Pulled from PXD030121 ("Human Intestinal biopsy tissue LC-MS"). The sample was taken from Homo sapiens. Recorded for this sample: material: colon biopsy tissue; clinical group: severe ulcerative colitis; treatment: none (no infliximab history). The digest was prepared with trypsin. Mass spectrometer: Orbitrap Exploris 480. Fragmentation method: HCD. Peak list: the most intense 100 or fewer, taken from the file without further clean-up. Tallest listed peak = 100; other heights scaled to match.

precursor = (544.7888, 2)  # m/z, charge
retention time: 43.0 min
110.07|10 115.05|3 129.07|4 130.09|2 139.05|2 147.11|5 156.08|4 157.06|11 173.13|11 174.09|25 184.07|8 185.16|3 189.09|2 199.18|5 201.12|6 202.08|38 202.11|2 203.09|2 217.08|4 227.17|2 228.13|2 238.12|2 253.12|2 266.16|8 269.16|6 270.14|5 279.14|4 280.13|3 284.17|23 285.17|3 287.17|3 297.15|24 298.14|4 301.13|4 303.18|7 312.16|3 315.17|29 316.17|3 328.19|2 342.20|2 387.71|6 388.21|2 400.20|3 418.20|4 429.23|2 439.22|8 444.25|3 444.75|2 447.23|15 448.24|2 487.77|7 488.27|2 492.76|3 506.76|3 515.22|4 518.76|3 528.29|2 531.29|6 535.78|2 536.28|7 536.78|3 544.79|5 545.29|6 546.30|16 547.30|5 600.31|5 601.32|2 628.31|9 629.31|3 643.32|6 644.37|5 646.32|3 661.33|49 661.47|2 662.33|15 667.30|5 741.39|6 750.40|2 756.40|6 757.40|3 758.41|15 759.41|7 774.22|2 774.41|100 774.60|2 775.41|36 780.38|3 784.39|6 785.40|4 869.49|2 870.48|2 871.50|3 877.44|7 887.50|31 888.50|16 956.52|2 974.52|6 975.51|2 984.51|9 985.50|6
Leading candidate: NSIIDVYHK, 99%
Mods: none | Formula: C49H77N13O15 | Precursor mass error: -2.9 ppm | Matched intensity: 71% | Backbone bonds with an ion: 7 of 8 | Protein match: Protein S100-A8 (S100A8, P05109) | Species: Homo sapiens | Observed mass: 1087.563 Da | Termini: one end was not made by the enzyme | Residues whose order the peaks leave open: D5-V6
Matched peaks: 110.07 (immonium H), 130.09 (y(1)-NH3+), 147.11 (y(1)+), 173.13 (int(SI-CO)), 174.09 (a(2)+), 184.07 (b(2)-H2O+), 199.18 (int(II-CO)), 201.12 (int(SI)), 202.08 (b(2)+), 203.09 (b(2)+ iso1), 227.17 (int(II)), 266.16 (y(2)-H2O+), 284.17 (y(2)+), 285.17 (y(2)+ iso1), 287.17 (a(3)+), 297.15 (b(3)-H2O+), 298.14 (b(3)-NH3+), 301.13 (int(YH)), 315.17 (b(3)+), 316.17 (b(3)+ iso1), 328.19 (int(IDV)), 342.20 (int(IID)), 387.71 (y(6)++), 388.21 (y(6)++ iso1), 400.20 (int(VYH)), 444.25 (y(7)++), 444.75 (y(7)++ iso1), 447.23 (y(3)+), 448.24 (y(3)+ iso1), 487.77 (y(8)++), 488.27 (y(8)++ iso1), 515.22 (int(DVYH)), 535.78 (prec-H2O++), 536.28 (prec-NH3++), 536.78 (prec-NH3++ iso1), 544.79 (prec++), 545.29 (prec++ iso1), 643.32 (y(5)-H2O+), 661.33 (y(5)+), 662.33 (y(5)+ iso1), 756.40 (y(6)-H2O+), 757.40 (y(6)-H2O+ iso1), 774.41 (y(6)+), 775.41 (y(6)+ iso1), 869.49 (y(7)-H2O+), 887.50 (y(7)+), 888.50 (y(7)+ iso1), 956.52 (y(8)-H2O+), 974.52 (y(8)+)